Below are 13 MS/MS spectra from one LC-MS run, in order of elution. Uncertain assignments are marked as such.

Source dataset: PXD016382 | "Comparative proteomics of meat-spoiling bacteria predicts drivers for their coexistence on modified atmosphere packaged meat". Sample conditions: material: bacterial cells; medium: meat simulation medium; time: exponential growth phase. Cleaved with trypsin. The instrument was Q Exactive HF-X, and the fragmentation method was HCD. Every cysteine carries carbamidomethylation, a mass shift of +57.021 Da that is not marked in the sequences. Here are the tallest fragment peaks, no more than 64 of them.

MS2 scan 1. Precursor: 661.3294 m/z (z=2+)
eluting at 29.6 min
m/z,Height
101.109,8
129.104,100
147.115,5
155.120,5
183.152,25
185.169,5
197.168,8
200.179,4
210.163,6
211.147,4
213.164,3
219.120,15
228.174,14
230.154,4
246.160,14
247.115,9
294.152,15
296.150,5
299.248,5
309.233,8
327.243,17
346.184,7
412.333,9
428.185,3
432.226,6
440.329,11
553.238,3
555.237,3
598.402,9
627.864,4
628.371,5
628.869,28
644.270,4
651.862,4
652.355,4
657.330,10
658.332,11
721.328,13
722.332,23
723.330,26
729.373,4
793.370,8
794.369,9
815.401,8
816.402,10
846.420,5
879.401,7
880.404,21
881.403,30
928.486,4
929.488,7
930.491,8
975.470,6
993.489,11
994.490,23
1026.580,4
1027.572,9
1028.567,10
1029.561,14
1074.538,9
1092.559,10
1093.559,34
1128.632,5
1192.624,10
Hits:
1) M(ox)VVEAQESFHK at M+1	0.65
Neutral mass: 1320.644 Da (M+1 peak)
Annotation: {"immonium K": 101.11, "y(1)-H2O": 129.10, "y(1)": 147.12, "a(2)": 219.12, "b(2)": 247.12, "b(3)": 346.18, "y(7)": 846.42, "y(8)": 975.47, "y(9)": 1074.54}

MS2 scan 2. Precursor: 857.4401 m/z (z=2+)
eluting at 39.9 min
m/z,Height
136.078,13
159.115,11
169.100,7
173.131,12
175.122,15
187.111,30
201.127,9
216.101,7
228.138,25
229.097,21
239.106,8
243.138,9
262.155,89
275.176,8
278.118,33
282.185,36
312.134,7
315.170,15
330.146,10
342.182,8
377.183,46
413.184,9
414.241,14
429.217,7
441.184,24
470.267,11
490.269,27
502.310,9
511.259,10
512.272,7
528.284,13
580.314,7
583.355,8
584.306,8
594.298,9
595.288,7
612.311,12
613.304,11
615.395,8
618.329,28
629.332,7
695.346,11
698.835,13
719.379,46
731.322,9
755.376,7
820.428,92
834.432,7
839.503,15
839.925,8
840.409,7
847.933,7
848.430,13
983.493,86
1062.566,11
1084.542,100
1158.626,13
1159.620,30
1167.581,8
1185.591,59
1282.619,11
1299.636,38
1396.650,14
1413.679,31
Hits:
1) VSINNTTYTTQIDSR at M+1	0.99
Modified residues: none; Chemical formula: C71H117N21O28; Monoisotopic mass: 1711.8377 Da; Neutral mass: 1712.866 Da (M+1 peak)
Annotation: {"immonium Y": 136.08, "a(2)": 159.12, "b(2)-H2O": 169.10, "internal SI-CO": 173.13, "y(1)": 175.12, "b(2)": 187.11, "internal SI": 201.13, "internal NT": 216.10, "internal IN": 228.14, "internal NN": 229.10, "y(2)": 262.16, "b(3)-H2O": 282.19, "internal NNT-H2O": 312.13, "internal SIN": 315.17, "internal NNT": 330.15, "internal INN": 342.18, "y(3)": 377.18, "b(4)": 414.24, "internal SINN": 429.22, "y(4)": 490.27, "b(5)-NH3": 511.26, "b(5)": 528.28, "b(6)-NH3": 612.31, "y(5)": 618.33, "b(6)": 629.33, "y(12)-NH3^2": 698.84, "y(6)": 719.38, "y(13)-NH3^2": 755.38, "y(7)": 820.43, "p-H2O^2": 847.93, "p-NH3^2": 848.43, "y(8)": 983.49, "y(9)": 1084.54, "y(10)-H2O": 1167.58, "y(10)": 1185.59, "y(11)-NH3": 1282.62, "y(11)": 1299.64, "y(12)-NH3": 1396.65, "y(12)": 1413.68}

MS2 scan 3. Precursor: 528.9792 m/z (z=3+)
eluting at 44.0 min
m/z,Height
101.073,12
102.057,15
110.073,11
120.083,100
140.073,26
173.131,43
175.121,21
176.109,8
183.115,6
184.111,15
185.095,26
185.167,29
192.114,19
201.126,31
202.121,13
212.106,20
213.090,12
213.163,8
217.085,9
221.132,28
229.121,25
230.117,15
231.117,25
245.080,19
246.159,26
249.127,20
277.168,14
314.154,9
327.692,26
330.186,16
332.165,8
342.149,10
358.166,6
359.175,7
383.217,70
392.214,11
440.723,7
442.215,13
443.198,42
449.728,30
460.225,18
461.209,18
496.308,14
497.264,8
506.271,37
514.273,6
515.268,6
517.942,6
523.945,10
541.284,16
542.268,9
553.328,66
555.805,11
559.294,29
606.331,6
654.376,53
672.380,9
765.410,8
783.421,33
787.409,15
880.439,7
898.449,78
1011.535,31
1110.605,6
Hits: no peptide assigned
Neutral mass: 1583.916 Da

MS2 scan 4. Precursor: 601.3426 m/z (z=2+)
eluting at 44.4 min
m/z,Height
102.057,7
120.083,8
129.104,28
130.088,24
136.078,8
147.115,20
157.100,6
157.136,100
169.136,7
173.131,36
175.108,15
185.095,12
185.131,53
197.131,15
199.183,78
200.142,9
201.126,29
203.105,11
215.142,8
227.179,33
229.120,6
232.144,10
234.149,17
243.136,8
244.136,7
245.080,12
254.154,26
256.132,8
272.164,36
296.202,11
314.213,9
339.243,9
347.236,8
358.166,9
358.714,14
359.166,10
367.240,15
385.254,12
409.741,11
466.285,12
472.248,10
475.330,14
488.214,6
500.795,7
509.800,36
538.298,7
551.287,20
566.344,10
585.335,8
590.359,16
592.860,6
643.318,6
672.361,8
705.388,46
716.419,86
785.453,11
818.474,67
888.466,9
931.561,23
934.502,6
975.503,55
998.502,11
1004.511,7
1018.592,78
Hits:
1) LLSGDPAYIPR	0.60
Neutral mass: 1200.671 Da
Annotation: {"immonium Y": 136.08, "a(2)": 199.18, "b(2)": 227.18, "b(3)-H2O": 296.20, "b(3)": 314.21, "y(6)^2": 358.71, "y(6)": 716.42, "y(8)": 888.47, "y(9)": 975.50}

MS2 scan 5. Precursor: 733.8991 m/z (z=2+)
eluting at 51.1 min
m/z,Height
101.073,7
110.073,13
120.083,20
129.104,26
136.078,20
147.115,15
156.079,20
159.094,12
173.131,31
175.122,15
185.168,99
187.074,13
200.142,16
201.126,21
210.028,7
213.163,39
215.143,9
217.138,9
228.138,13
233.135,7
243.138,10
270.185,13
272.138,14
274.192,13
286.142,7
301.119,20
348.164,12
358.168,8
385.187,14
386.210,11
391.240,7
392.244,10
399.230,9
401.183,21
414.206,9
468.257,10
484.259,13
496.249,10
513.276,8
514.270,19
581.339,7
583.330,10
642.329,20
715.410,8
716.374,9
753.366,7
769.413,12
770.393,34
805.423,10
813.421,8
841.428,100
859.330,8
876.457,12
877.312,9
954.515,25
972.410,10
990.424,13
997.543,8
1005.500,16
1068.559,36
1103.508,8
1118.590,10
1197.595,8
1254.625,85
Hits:
1) LVGENIAQQLEN(-nh3)R	0.75
Neutral mass: 1465.784 Da
Annotation: {"immonium Q": 101.07, "y(1)": 175.12, "a(2)": 185.17, "internal GE": 187.07, "internal NI-CO": 200.14, "b(2)": 213.16, "internal LE-CO": 215.14, "internal NI": 228.14, "internal LE": 243.14, "b(3)": 270.19, "y(2)": 272.14, "internal VGE": 286.14, "internal GEN": 301.12, "b(4)": 399.23, "y(3)": 401.18, "internal GENI": 414.21, "b(5)-NH3": 496.25, "b(5)": 513.28, "y(4)": 514.27, "y(5)": 642.33, "y(6)-NH3": 753.37, "y(6)": 770.39, "y(7)": 841.43, "y(8)": 954.52, "y(9)": 1068.56, "y(10)": 1197.60, "y(11)": 1254.63}

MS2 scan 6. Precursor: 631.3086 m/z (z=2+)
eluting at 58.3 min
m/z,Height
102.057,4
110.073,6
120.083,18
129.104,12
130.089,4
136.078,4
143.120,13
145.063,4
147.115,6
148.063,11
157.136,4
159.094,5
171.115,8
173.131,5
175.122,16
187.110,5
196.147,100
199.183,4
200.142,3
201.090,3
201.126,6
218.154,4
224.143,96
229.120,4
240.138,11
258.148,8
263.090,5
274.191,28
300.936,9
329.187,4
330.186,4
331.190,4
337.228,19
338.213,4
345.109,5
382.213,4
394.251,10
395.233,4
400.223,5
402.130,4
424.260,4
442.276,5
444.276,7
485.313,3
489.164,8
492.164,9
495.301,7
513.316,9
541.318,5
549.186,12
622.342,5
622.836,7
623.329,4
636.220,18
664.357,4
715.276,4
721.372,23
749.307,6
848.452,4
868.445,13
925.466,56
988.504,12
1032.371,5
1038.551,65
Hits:
1) GSLLAALSGN(deam)GGDE	0.95
Modified residues: deamidation on N10; Chemical formula: C51H84N14O23; Monoisotopic mass: 1260.5834 Da; Error: +15.3 ppm; Neutral mass: 1260.603 Da
Annotation: {"immonium E": 102.06, "b(2)": 145.06, "y(1)": 148.06, "b(3)-H2O": 240.14, "b(3)": 258.15, "y(2)": 263.09, "internal ALSG": 329.19, "internal N(deam)GGD": 345.11, "b(5)-H2O": 424.26, "b(5)": 442.28, "a(6)": 485.31, "y(5)": 492.16, "b(6)-H2O": 495.30, "b(6)": 513.32, "y(6)": 549.19, "y(7)": 636.22, "y(8)": 749.31, "b(10)-NH3": 868.45, "b(11)-NH3": 925.47}

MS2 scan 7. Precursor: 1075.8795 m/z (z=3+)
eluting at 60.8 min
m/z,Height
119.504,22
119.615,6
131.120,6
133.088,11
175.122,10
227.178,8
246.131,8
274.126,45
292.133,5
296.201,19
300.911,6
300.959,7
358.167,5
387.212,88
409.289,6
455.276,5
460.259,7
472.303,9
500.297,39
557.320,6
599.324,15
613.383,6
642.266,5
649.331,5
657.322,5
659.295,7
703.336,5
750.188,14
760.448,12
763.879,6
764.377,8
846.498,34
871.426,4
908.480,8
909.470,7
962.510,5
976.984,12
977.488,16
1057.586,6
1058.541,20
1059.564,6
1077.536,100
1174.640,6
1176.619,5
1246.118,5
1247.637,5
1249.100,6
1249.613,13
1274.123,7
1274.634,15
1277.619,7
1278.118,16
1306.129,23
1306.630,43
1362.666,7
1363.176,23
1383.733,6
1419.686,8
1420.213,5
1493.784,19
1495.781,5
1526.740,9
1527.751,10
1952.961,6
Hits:
1) ICLLLGGPM(ox)SN(deam)VPDLTPYKDDYWVGIDR at M+1	0.50
2) ICLLLGGPM(ox)SNVPDLTPYKDDYWVGIDR at M+2	0.40
Neutral mass: 3224.617 Da (M+1 peak)
Annotation, taking the likeliest candidate: {"y(1)": 175.12, "a(2)": 246.13, "b(2)": 274.13, "b(3)": 387.21, "y(4)": 460.26, "a(4)": 472.30, "b(4)": 500.30, "b(5)": 613.38, "y(12)^2": 763.88, "y(12)^2 isotope": 764.38, "y(7)": 908.48, "y(16)^2": 976.98, "y(16)^2 isotope": 977.49, "b(10)": 1058.54, "y(22)-CH4SO^2": 1246.12, "y(21)^2": 1249.61, "y(22)^2": 1278.12, "y(23)^2": 1306.63, "y(24)^2": 1363.18, "y(25)^2": 1419.69, "y(12)": 1526.74, "y(12) isotope": 1527.75, "y(16)": 1952.96}

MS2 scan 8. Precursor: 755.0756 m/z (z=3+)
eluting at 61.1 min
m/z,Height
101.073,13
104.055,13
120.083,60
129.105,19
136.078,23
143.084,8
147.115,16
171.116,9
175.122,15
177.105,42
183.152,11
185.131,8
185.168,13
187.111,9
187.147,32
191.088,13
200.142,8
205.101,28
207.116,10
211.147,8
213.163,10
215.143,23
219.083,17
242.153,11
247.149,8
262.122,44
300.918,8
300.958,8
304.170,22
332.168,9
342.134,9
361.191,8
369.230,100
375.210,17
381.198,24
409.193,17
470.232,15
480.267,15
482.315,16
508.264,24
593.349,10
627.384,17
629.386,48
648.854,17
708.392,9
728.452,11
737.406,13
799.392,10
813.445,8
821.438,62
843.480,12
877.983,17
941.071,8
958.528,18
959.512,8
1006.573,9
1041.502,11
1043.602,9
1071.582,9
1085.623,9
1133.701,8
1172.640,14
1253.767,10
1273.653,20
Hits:
1) GFGFVIPEDKTLDDVFIPPR at M+1	0.99
Modified residues: none; Chemical formula: C107H160N24O30; Monoisotopic mass: 2261.1732 Da; Neutral mass: 2262.205 Da (M+1 peak)
Annotation: {"immonium F": 120.08, "y(1)": 175.12, "a(2)": 177.11, "internal IP-CO": 183.15, "internal VI-CO": 185.17, "internal TL-CO": 187.15, "b(2)": 205.10, "internal IP": 211.15, "internal VI": 213.16, "internal TL": 215.14, "internal FV": 247.15, "b(3)": 262.12, "internal GFV": 304.17, "internal PED": 342.13, "y(3)": 369.23, "a(4)": 381.20, "b(4)": 409.19, "internal PEDK": 470.23, "a(5)": 480.27, "y(4)": 482.32, "b(5)": 508.26, "y(5)": 629.39, "y(12)^2": 708.39, "y(6)": 728.45, "y(14)^2": 821.44, "y(7)": 843.48, "y(15)^2": 877.98, "y(10)": 1172.64}

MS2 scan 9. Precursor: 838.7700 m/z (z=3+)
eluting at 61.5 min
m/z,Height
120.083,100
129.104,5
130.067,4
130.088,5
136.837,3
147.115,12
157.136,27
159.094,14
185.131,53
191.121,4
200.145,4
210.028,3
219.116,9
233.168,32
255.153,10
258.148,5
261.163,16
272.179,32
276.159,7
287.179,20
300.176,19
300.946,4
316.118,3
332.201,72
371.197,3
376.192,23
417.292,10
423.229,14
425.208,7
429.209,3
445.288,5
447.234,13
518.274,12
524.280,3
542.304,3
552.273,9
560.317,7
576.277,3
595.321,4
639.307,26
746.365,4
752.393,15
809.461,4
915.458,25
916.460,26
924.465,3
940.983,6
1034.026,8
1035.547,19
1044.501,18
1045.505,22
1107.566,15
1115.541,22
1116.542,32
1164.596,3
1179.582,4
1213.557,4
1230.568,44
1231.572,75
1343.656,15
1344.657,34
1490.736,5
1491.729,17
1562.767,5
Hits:
1) WLFWSYRDPNLPETLAVYDK at M+1	0.90
Modified residues: none; Chemical formula: C121H169N27O32; Monoisotopic mass: 2512.2427 Da; Neutral mass: 2513.288 Da (M+1 peak)
Annotation: {"immonium F": 120.08, "y(1)-H2O": 129.10, "y(1)-NH3": 130.09, "y(1)": 147.12, "immonium W": 159.09, "a(2)": 272.18, "b(2)": 300.18, "y(3)": 425.21, "y(9)^2": 518.27, "y(4)": 524.28, "y(5)": 595.32, "y(7)": 809.46, "y(16)^2": 940.98, "y(17)^2": 1034.03, "y(9)": 1035.55, "y(18)^2": 1107.57}

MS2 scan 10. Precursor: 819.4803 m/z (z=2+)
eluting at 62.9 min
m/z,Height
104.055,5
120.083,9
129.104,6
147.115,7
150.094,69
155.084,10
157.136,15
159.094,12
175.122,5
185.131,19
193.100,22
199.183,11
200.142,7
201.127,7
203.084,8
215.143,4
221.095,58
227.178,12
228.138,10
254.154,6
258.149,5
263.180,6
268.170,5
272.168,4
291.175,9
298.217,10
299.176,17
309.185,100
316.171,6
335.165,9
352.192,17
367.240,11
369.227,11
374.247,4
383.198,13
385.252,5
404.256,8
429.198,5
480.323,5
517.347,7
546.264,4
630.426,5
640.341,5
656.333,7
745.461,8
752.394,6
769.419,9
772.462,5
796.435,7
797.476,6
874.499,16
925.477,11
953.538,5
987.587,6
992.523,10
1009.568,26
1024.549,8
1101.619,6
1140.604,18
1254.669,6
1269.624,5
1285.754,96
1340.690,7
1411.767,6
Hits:
1) LIASIMPDALMLPPR	0.90
Modified residues: none; Chemical formula: C74H128N18O19S2; Monoisotopic mass: 1636.9045 Da; Error: +25.4 ppm; Neutral mass: 1636.946 Da
Annotation: {"immonium M": 104.06, "y(1)": 175.12, "a(2)": 199.18, "b(2)": 227.18, "y(2)": 272.17, "b(3)": 298.22, "y(3)-NH3": 352.19, "b(4)-H2O": 367.24, "y(3)": 369.23, "b(4)": 385.25, "b(5)-H2O": 480.32, "y(7)": 797.48, "y(9)-NH3": 992.52, "y(9)": 1009.57, "y(10)": 1140.60, "y(12)": 1340.69, "y(13)": 1411.77}

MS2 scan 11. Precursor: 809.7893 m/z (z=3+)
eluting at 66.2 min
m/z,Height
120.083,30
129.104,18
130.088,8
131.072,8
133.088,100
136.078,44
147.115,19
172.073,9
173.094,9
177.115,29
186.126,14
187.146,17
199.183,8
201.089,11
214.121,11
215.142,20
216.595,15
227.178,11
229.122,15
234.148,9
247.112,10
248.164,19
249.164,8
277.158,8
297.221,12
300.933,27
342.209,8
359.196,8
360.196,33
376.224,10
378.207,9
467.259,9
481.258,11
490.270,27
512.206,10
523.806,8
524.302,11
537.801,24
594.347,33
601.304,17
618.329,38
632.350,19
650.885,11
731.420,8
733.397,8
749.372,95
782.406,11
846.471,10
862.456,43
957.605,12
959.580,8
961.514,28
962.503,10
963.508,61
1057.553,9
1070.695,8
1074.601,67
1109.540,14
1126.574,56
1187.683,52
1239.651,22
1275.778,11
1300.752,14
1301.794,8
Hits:
1) IDLTKNEFLILYTLMQNQTK at M+1	0.99
Modified residues: none; Chemical formula: C110H180N26O33S; Monoisotopic mass: 2425.2927 Da; Neutral mass: 2426.346 Da (M+1 peak)
Annotation: {"immonium F": 120.08, "y(1)-H2O": 129.10, "y(1)-NH3": 130.09, "immonium Y": 136.08, "y(1)": 147.12, "internal LT-CO": 187.15, "internal LI-CO": 199.18, "internal LT": 215.14, "internal LI": 227.18, "b(2)": 229.12, "y(2)": 248.16, "internal LY-CO": 249.16, "internal LY": 277.16, "b(3)": 342.21, "y(3)-NH3": 359.20, "internal LYT-H2O": 360.20, "y(3)": 376.22, "internal LYT": 378.21, "b(8)^2": 481.26, "y(4)": 490.27, "b(9)^2": 537.80, "b(10)^2": 594.35, "y(5)-NH3": 601.30, "y(5)": 618.33, "b(11)^2": 650.89, "y(6)": 749.37, "y(7)": 862.46, "b(8)": 961.51, "y(8)": 963.51, "b(9)": 1074.60, "y(9)-NH3": 1109.54, "y(9)": 1126.57, "b(10)": 1187.68, "y(10)": 1239.65, "b(11)": 1300.75}

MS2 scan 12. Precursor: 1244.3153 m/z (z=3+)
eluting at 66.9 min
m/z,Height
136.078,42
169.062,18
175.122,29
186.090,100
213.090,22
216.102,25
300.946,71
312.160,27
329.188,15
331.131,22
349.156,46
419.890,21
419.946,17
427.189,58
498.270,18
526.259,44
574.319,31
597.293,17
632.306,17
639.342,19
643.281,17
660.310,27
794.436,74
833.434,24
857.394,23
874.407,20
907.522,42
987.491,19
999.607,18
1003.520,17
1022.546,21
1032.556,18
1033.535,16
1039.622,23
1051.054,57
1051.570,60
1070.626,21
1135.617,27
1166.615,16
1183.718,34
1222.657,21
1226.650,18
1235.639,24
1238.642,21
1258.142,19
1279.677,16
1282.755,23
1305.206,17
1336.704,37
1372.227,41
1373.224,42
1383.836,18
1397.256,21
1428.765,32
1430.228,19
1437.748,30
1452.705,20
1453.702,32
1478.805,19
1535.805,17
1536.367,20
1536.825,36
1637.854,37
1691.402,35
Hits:
1) ANYPDVDVIAGTATAGIPHAAFIAEELDLPM(ox)IYVR at M+1	0.90
Modified residues: oxidation on M31; Chemical formula: C169H261N41O52S; Monoisotopic mass: 3728.8760 Da; Neutral mass: 3729.924 Da (M+1 peak)
Annotation: {"immonium Y": 136.08, "b(2)-NH3": 169.06, "y(1)": 175.12, "b(2)": 186.09, "internal PDV": 312.16, "b(3)": 349.16, "internal PDVD": 427.19, "internal PDVDV": 526.26, "internal PDVDVI": 639.34, "b(6)-NH3": 643.28, "b(6)": 660.31, "y(6)": 794.44, "b(8)": 874.41, "y(7)": 907.52, "b(9)": 987.49, "b(21)^2": 1003.52, "y(8)": 1022.55, "y(18)^2": 1051.05, "p-CH4SO^3": 1222.66, "y(25)^2": 1336.70, "y(26)^2": 1372.23, "y(27)^2": 1428.77, "y(29)^2": 1535.81, "y(32)^2": 1691.40}

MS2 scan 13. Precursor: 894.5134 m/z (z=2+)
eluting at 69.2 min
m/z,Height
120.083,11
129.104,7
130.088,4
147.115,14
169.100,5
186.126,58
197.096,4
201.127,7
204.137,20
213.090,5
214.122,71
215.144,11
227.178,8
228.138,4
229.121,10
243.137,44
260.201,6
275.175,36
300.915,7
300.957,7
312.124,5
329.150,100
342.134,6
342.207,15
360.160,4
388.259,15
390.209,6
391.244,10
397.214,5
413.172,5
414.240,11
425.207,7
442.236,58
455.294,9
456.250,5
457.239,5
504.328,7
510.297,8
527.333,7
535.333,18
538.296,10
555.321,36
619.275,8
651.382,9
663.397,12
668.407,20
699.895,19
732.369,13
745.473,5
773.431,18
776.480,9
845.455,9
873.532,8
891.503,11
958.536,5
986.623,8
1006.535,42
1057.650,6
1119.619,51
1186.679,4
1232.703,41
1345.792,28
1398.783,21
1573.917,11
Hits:
1) NVDILLIDDIQFIAGK at M+1	0.99
Modified residues: none; Chemical formula: C82H135N19O25; Monoisotopic mass: 1785.9877 Da; Neutral mass: 1787.012 Da (M+1 peak)
Annotation: {"immonium F": 120.08, "y(1)-H2O": 129.10, "y(1)-NH3": 130.09, "y(1)": 147.12, "a(2)": 186.13, "b(2)-NH3": 197.10, "internal DI-CO": 201.13, "y(2)": 204.14, "b(2)": 214.12, "internal IL": 227.18, "internal DI": 229.12, "y(3)": 275.18, "b(3)-NH3": 312.12, "b(3)": 329.15, "internal DIL": 342.21, "y(4)": 388.26, "a(4)": 414.24, "b(4)-NH3": 425.21, "b(4)": 442.24, "internal DILL": 455.29, "internal LIDD": 457.24, "y(5)": 535.33, "b(5)-NH3": 538.30, "b(5)": 555.32, "b(6)-NH3": 651.38, "y(6)": 663.40, "b(6)": 668.41, "y(7)": 776.48, "y(8)": 891.50, "y(9)": 1006.54, "y(10)": 1119.62, "y(11)": 1232.70, "y(12)": 1345.79, "y(14)": 1573.92}